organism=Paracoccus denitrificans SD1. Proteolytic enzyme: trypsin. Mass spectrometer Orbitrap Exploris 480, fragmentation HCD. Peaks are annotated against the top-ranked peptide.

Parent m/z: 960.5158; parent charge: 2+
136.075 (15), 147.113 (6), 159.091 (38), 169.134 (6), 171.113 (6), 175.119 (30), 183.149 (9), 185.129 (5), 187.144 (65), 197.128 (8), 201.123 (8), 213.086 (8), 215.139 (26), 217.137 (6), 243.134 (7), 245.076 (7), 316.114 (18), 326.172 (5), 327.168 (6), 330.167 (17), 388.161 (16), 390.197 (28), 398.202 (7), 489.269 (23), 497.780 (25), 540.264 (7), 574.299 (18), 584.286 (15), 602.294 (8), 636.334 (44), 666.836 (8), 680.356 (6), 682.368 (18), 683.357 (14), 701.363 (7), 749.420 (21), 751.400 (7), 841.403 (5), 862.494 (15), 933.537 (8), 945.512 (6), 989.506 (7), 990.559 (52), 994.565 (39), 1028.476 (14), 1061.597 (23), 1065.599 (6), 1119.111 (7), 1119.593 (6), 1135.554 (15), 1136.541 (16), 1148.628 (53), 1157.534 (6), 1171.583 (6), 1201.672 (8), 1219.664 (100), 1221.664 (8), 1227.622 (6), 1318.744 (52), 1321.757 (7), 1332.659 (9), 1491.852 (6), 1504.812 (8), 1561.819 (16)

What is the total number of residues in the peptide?
It has 20 residues.

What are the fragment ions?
{"y1 +K": 147.113, "y4 +GAD": 390.197, "y5 +V": 489.269, "y6 +F": 636.334, "y7 +I": 749.420, "y8 +L": 862.494, "y9 +A": 933.537, "y10 +G": 990.559, "y11 +A": 1061.597, "y12 +S": 1148.628, "y13 +A": 1219.664, "y14 +V": 1318.744, "y15 +W": 1504.812, "y16 +G": 1561.819, "b2 +TI": 215.139, "b6": 602.294, "b7 +V": 701.363, "b2-18": 197.128, "b5-18": 398.202, "b6-18": 584.286, "b7-18": 683.357, "a2": 187.144, "a6": 574.299, "int. IG": 171.113, "int. AL": 185.129, "int. GSGW": 388.161, "imm. W": 159.091}

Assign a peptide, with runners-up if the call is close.
TIGSGWVASAGALIFVGADK
How sure: very high, 99%

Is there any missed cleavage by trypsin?
None were missed.